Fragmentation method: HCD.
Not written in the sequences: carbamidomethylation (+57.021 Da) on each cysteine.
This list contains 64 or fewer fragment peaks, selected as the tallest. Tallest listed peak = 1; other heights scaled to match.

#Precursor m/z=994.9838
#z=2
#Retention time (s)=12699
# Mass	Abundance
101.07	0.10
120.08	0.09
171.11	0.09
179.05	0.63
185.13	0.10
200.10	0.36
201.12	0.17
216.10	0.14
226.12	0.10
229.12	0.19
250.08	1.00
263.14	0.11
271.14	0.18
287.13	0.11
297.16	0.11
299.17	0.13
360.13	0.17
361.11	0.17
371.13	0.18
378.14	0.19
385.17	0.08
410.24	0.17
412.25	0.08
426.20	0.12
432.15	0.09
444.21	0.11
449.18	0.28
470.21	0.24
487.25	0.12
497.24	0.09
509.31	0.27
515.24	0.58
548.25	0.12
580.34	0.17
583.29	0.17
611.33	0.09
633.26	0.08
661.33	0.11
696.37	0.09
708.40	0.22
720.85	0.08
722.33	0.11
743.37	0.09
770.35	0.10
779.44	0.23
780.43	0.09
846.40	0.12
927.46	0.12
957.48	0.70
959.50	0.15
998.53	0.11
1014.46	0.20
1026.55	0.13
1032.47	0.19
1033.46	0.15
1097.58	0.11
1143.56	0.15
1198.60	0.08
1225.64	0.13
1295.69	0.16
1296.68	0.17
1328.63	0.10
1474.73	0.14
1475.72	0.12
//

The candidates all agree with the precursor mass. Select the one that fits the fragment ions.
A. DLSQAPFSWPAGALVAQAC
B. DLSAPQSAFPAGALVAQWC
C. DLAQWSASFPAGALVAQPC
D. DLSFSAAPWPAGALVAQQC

A. Number of matched b and y ions: 14 for A, 2 for B, 2 for C and 3 for D.

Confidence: 99%
Ion assignments:
179.05,y(1) +C
250.08,y(2) +A
378.14,y(3) +Q
449.18,y(4) +A
548.25,y(5) +V
661.33,y(6) +L
957.48,y(10)
1143.56,y(11) +W
229.12,b(2) +DL
444.21,b(4) +SQ
515.24,b(5) +A
846.40,b(8) +PFS
1032.47,b(9) +W
1328.63,b(13)
360.13,y(3)-18
361.11,y(3)-17
432.15,y(4)-17
426.20,b(4)-18
497.24,b(5)-18
1014.46,b(9)-18
201.12,a(2)
487.25,a(5)
171.11,int. VA
185.13,int. AL
200.10,int. QA
216.10,int. SQ
226.12,int. PAG
271.14,int. AQA
287.13,int. SQA
297.16,int. QAP
299.17,int. VAQ
410.24,int. PAGAL
412.25,int. LVAQ
509.31,int. PAGALV
101.07,imm(Q)
120.08,imm(F)